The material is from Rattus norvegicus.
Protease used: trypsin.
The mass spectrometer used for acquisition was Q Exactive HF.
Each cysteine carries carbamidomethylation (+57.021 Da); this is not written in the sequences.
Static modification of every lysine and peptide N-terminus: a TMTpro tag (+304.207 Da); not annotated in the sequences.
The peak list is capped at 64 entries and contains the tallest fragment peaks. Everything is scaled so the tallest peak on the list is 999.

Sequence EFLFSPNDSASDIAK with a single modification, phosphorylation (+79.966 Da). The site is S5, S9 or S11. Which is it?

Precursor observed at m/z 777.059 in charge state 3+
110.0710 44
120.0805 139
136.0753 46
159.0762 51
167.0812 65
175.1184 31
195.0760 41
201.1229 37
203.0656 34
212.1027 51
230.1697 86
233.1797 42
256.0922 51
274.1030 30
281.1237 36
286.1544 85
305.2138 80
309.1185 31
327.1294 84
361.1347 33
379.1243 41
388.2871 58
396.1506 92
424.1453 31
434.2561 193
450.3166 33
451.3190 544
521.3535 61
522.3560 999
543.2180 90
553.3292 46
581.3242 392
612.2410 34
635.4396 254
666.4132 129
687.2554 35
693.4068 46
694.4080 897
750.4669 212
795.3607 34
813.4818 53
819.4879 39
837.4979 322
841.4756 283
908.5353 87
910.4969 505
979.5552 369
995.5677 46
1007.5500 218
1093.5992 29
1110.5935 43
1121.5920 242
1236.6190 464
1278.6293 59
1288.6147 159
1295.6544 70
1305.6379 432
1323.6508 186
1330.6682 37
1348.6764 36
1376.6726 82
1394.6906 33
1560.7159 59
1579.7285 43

The evidence from y7 at 995.5677 and y8 at 1110.5935 fits S5 and not S9. The modification must be on S5, not on S11, to fit y5 at 837.4979, y6 at 908.5353 and y7 at 995.5677. The site is S5, and the peptide is written EFLFS(ph)PNDSASDIAK.

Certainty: almost certain, 99%
Assigned peaks: 120.0805 F immonium; 159.0762 internal SA; 203.0656 internal DS; 212.1027 internal PN; 256.0922 internal DSA-H2O; 274.1030 internal DSA; 305.2138 intact tag; 327.1294 internal PND; 361.1347 internal DSAS; 434.2561 b1; 451.3190 y1; 522.3560 y2; 553.3292 a2; 581.3242 b2; 635.4396 y3; 666.4132 a3; 694.4080 b3; 750.4669 y4; 813.4818 a4; 819.4879 y5-H2O; 837.4979 y5; 841.4756 b4; 908.5353 y6; 910.4969 b5-H3PO4; 995.5677 y7; 1007.5500 b6-H3PO4; 1110.5935 y8; 1121.5920 b7-H3PO4; 1236.6190 b8-H3PO4; 1323.6508 b9-H3PO4; 1394.6906 b10-H3PO4